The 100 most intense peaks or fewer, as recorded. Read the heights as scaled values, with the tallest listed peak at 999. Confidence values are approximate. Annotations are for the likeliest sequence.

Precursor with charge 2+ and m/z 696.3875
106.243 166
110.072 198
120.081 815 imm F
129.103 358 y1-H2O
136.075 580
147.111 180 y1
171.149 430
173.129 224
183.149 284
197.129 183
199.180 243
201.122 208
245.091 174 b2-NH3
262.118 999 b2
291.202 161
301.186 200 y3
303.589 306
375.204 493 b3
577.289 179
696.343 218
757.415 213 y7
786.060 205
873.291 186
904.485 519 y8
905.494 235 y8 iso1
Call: FNLIFQTNIGPK (0.99)
Molecular formula: C66H102N16O17; Calculated mass: 1390.7609 Da; Intensity explained: 53%; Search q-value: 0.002; Organism: Anncaliia algerae; Measured neutral mass: 1390.760 Da

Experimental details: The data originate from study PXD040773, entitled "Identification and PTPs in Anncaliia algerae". Sample: Anncaliia algerae. Conditions of this sample: material: purified polar tubes from germinated spores; extract: total extract: 2.5% SDS with 100 mM DTT. Digestion was done with trypsin. Acquired on Q Exactive HF with HCD.